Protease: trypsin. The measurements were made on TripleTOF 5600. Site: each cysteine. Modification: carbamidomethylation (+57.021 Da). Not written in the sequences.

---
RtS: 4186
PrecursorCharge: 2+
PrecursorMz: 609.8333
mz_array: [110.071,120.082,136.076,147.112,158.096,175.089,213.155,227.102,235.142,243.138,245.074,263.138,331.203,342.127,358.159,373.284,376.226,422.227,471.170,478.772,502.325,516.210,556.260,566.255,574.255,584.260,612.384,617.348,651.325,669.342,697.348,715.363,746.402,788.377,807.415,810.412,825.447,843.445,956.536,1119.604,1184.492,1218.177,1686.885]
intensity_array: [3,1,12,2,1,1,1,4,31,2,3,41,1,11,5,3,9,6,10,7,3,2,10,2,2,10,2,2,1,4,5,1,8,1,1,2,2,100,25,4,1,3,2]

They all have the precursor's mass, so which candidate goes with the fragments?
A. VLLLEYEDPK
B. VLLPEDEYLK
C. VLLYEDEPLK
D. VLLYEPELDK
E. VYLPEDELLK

Choice E (VYLPEDELLK).

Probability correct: 0.99
Ion assignments: Imm-Y at 136.076; y(1) at 147.112; int. PE at 227.102; a(2) at 235.142; b(2) at 263.138; y(3) at 373.284; b(3) at 376.226; y(7)²⁺ at 422.227; int. PEDE at 471.170; y(8)²⁺ at 478.772; y(4) at 502.325; int. PEDEL at 584.260; y(5) at 617.348; int. PEDELL at 697.348; y(6) at 746.402; y(7)-H2O at 825.447; y(7) at 843.445; y(8) at 956.536; y(9) at 1119.604